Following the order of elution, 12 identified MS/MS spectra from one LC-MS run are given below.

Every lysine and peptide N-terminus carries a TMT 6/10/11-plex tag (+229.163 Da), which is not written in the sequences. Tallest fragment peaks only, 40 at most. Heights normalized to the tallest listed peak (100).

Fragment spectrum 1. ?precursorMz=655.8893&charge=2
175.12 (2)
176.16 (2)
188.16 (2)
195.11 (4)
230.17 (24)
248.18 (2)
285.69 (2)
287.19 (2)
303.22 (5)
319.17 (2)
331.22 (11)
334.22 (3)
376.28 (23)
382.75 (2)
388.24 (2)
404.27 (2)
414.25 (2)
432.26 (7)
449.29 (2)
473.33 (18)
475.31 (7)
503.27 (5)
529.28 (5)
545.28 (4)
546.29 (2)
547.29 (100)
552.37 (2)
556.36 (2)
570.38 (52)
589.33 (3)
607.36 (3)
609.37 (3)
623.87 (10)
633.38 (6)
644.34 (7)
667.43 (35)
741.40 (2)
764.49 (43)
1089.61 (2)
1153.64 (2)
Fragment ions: 376.28 y1 | 473.33 y2 | 570.38 y3 | 667.43 y4 | 334.22 y4^2 | 764.49 y5 | 382.75 y5^2 | 331.22 b1 | 432.26 b2 | 547.29 b3 | 644.34 b4 | 741.40 b5 | 552.37 y3-H2O | 414.25 b2-H2O | 529.28 b3-H2O | 303.22 a1 | 404.27 a2 | 195.11 int. PP | 230.17 tag ion
Peptide call: TTDPPPPK
P(correct): 99%
Other possibilities: -

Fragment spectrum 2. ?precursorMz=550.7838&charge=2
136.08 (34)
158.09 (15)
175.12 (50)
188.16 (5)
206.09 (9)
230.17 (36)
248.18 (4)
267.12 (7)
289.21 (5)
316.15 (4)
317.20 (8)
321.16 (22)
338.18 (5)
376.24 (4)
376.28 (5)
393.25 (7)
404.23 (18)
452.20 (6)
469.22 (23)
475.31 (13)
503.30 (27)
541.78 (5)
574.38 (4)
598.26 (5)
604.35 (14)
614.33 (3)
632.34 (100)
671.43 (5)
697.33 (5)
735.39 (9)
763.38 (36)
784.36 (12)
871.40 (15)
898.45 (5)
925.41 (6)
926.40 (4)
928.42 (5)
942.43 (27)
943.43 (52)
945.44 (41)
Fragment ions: 175.12 y1 | 338.18 y2 | 469.22 y3 | 598.26 y4 | 697.33 y5 | 784.36 y6 | 317.20 b1 | 404.23 b2 | 503.30 b3 | 632.34 b4 | 763.38 b5 | 158.09 y1-NH3 | 321.16 y2-NH3 | 452.20 y3-NH3 | 614.33 b4-H2O | 289.21 a1 | 376.24 a2 | 475.31 a3 | 604.35 a4 | 735.39 a5 | 541.78 p-H2O^2 | 316.15 int. SVE | 136.08 imm Y | 230.17 tag ion
Peptide call: SSVEMYR
P(correct): 99%
Other possibilities: -

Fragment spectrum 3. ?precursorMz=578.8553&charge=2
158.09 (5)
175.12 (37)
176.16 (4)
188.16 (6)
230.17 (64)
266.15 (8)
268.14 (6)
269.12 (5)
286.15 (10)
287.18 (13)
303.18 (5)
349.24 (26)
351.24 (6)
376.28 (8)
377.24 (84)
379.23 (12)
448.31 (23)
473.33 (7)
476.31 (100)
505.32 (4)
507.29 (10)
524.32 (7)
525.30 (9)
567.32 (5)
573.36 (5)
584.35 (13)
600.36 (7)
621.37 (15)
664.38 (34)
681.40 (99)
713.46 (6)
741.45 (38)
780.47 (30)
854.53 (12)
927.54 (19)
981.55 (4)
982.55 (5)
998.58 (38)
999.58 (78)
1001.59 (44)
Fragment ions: 175.12 y1 | 303.18 y2 | 584.35 y5 | 681.40 y6 | 780.47 y7 | 377.24 b1 | 476.31 b2 | 573.36 b3 | 741.45 b5 | 854.53 b6 | 158.09 y1-NH3 | 286.15 y2-NH3 | 567.32 y5-NH3 | 664.38 y6-NH3 | 349.24 a1 | 448.31 a2 | 713.46 a5 | 266.15 int. PPA | 379.23 int. PPAL | 507.29 int. PPALQ | 230.17 tag ion
Peptide call: FVPPALQR
P(correct): 99%
Other possibilities: -

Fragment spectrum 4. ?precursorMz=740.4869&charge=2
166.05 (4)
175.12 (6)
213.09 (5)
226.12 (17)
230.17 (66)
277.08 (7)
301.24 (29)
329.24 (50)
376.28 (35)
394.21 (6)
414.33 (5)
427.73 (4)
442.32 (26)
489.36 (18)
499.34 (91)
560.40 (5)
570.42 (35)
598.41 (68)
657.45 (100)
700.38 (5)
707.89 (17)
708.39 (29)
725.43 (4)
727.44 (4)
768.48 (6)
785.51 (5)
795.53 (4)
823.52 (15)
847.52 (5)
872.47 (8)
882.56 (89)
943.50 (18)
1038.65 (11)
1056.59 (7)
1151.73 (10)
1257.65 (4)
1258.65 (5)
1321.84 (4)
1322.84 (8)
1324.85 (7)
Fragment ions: 376.28 y1 | 489.36 y2 | 560.40 y3 | 657.45 y4 | 785.51 y5 | 882.56 y6 | 1038.65 y8 | 1151.73 y9 | 329.24 b1 | 442.32 b2 | 499.34 b3 | 598.41 b4 | 823.52 b6 | 768.48 y5-NH3 | 301.24 a1 | 414.33 a2 | 570.42 a4 | 795.53 a6 | 226.12 int. PQ | 394.21 int. PQPA | 230.17 tag ion
Peptide call: VIGVPQPALK
P(correct): 99%
Other possibilities: -

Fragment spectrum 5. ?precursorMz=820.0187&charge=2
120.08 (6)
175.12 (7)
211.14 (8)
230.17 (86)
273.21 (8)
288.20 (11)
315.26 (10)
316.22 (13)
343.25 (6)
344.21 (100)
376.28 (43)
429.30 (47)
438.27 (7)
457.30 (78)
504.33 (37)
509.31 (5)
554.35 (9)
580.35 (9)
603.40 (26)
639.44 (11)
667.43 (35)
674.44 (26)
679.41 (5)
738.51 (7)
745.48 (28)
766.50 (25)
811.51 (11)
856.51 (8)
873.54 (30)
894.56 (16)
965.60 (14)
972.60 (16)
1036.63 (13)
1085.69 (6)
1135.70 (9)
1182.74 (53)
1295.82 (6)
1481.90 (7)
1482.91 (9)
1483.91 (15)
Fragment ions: 376.28 y1 | 504.33 y2 | 603.40 y3 | 674.44 y4 | 745.48 y5 | 873.54 y6 | 972.60 y7 | 1085.69 y8 | 1182.74 y9 | 1295.82 y10 | 344.21 b1 | 457.30 b2 | 554.35 b3 | 667.43 b4 | 766.50 b5 | 894.56 b6 | 965.60 b7 | 1036.63 b8 | 1135.70 b9 | 856.51 y6-NH3 | 316.22 a1 | 429.30 a2 | 639.44 a4 | 738.51 a5 | 811.51 p-NH3^2 | 211.14 int. LP | 438.27 int. PLVQ | 509.31 int. PLVQA | 580.35 int. PLVQAA | 230.17 tag ion
Peptide call: NLPLVQAAVQK
P(correct): 99%
Other possibilities: -

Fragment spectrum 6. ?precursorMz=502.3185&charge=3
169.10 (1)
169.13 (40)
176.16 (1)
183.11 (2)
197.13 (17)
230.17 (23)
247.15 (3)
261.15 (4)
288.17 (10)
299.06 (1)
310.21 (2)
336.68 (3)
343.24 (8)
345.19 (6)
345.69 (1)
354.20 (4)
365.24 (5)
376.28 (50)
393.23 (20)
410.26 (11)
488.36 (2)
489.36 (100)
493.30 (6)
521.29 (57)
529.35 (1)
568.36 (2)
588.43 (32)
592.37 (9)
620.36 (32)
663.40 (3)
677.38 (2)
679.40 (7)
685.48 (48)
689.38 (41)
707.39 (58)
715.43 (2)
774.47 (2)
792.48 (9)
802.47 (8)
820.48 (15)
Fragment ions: 376.28 y1 | 489.36 y2 | 588.43 y3 | 685.48 y4 | 343.24 y4^2 | 393.23 b1 | 521.29 b2 | 620.36 b3 | 707.39 b4 | 820.48 b5 | 689.38 b4-H2O | 802.47 b5-H2O | 365.24 a1 | 493.30 a2 | 592.37 a3 | 679.40 a4 | 792.48 a5 | 169.13 int. PV-CO | 197.13 int. PV | 310.21 int. LPV | 230.17 tag ion
Peptide call: YQVSLPVLK
P(correct): 90%
Other possibilities: -

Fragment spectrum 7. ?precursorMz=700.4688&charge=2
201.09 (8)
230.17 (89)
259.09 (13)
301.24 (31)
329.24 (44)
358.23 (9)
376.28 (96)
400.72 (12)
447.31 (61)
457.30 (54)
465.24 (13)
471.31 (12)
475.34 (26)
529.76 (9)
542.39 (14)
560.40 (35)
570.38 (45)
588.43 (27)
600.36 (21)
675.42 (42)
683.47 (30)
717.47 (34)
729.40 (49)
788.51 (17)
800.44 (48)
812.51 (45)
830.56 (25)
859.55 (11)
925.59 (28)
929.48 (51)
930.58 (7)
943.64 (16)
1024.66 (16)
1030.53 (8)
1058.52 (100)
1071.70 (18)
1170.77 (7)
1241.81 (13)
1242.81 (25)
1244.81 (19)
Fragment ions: 376.28 y1 | 475.34 y2 | 588.43 y3 | 717.47 y4 | 830.56 y5 | 943.64 y6 | 1071.70 y7 | 329.24 b1 | 457.30 b2 | 570.38 b3 | 683.47 b4 | 812.51 b5 | 925.59 b6 | 1024.66 b7 | 301.24 a1 | 542.39 a3 | 230.17 tag ion
Peptide call: VQLIELVK
P(correct): 99%
Other possibilities: -

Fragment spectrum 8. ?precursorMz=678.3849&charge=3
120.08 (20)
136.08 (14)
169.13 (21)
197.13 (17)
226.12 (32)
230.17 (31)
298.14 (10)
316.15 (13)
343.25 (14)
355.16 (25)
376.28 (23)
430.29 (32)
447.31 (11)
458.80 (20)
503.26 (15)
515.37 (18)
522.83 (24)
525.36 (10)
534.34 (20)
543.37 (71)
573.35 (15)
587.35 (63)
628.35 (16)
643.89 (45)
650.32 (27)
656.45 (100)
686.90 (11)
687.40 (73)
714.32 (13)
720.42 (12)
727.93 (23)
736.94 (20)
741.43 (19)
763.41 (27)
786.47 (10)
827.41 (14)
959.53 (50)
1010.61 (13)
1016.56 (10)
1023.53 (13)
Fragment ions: 714.32 y6 | 827.41 y7 | 1023.53 y9 | 343.25 b1 | 430.29 b2 | 543.37 b3 | 656.45 b4 | 1010.61 b7 | 650.32 y6-CH4SO | 763.41 y7-CH4SO | 959.53 y9-CH4SO | 503.26 y9-H2O^2 | 525.36 b3-H2O | 515.37 a3 | 355.16 int. PQE | 120.08 imm F | 230.17 tag ion
Peptide call: ISIIPQEPVLFSGTM[+15.9949]R
P(correct): 90%
Other possibilities: -

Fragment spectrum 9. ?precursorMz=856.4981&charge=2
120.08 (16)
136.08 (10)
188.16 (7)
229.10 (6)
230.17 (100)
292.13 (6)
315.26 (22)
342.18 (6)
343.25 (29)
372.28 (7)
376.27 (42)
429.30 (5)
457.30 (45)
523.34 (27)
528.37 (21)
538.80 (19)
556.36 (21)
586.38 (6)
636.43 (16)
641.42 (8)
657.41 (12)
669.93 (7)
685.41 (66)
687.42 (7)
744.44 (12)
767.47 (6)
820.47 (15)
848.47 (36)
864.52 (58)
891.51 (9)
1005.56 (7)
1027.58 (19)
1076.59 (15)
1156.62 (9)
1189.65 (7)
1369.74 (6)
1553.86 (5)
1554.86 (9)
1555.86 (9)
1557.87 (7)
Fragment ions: 376.27 y1 | 523.34 y2 | 636.43 y3 | 767.47 y4 | 864.52 y5 | 1027.58 y6 | 1156.62 y7 | 1369.74 y9 | 343.25 b1 | 457.30 b2 | 556.36 b3 | 685.41 b4 | 848.47 b5 | 1189.65 b8 | 315.26 a1 | 429.30 a2 | 528.37 a3 | 657.41 a4 | 820.47 a5 | 229.10 int. PM | 342.18 int. PML | 120.08 imm F | 136.08 imm Y | 230.17 tag ion
Peptide call: LNVEYPMLFK
P(correct): 99%
Other possibilities: -

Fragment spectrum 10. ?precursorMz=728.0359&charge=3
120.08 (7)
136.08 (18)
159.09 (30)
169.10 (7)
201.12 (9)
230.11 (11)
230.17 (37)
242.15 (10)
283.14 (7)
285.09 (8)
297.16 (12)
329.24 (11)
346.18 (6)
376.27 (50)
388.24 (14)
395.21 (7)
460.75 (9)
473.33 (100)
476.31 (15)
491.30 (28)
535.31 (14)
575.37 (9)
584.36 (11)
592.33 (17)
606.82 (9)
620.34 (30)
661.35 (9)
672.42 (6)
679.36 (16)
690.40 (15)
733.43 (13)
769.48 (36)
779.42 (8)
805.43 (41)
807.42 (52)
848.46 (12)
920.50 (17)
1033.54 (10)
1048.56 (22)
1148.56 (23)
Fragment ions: 376.27 y1 | 491.30 y2 | 620.34 y3 | 733.43 y4 | 848.46 y5 | 329.24 b1 | 476.31 b2 | 575.37 b3 | 690.40 b4 | 805.43 b5 | 1033.54 b7 | 1148.56 b8 | 120.08 imm F | 159.09 imm W | 230.17 tag ion
Peptide call: VFVDDLDDWDLEDK
P(correct): 99%
Other possibilities: -

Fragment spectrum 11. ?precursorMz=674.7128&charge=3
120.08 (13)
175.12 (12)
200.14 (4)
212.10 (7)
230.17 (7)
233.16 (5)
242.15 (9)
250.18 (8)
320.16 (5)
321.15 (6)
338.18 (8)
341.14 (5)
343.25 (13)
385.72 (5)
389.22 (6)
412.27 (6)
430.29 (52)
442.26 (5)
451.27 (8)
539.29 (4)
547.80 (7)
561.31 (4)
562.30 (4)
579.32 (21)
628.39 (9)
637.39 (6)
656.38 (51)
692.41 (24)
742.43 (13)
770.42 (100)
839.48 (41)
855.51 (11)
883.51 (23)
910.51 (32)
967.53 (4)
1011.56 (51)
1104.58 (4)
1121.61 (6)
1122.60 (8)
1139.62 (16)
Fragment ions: 175.12 y1 | 338.18 y2 | 451.27 y3 | 579.32 y4 | 692.41 y5 | 839.48 y6 | 910.51 y7 | 1139.62 y9 | 343.25 b1 | 430.29 b2 | 656.38 b4 | 770.42 b5 | 883.51 b6 | 1011.56 b7 | 321.15 y2-NH3 | 562.30 y4-NH3 | 1121.61 y9-H2O | 1122.60 y9-NH3 | 561.31 y9-H2O^2 | 412.27 b2-H2O | 628.39 a4 | 742.43 a5 | 855.51 a6 | 242.15 int. LQ | 320.16 int. TAF | 341.14 int. PEN | 389.22 int. FIQ | 120.08 imm F | 230.17 tag ion
Peptide call: LSPENLQTAFIQIYR
P(correct): 99%
Other possibilities: -

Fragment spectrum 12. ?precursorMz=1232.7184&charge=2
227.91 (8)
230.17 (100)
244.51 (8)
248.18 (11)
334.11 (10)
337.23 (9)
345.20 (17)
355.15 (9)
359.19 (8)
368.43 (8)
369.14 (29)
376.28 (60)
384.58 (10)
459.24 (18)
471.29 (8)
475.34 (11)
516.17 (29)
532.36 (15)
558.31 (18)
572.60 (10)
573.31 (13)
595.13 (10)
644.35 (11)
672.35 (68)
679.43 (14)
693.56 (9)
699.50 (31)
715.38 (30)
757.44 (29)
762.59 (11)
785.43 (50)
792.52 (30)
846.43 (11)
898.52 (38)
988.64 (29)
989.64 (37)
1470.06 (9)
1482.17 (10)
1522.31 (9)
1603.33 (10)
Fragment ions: 376.28 y1 | 475.34 y2 | 532.36 y3 | 679.43 y4 | 792.52 y5 | 988.64 y7 | 345.20 b1 | 459.24 b2 | 558.31 b3 | 672.35 b4 | 785.43 b5 | 898.52 b6 | 757.44 a5 | 230.17 tag ion
Peptide call: DNVNIIYNTSLPVIFGVK
P(correct): 99%
Other possibilities: -

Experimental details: Taxonomy: Drosophila melanogaster. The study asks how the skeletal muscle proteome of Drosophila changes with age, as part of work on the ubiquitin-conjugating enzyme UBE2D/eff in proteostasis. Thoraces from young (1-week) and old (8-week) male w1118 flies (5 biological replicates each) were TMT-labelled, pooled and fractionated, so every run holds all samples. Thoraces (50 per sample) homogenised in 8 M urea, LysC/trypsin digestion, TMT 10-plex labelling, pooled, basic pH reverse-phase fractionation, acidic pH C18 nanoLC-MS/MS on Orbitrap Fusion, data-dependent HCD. Recorded for this sample: run type: fraction series; strain: w1118; material: thorax (skeletal muscle), male; mixed conditions: age 1 week and 8 weeks; fraction: 10. Protease: trypsin. Recorded with HCD fragmentation (instrument: Orbitrap Fusion).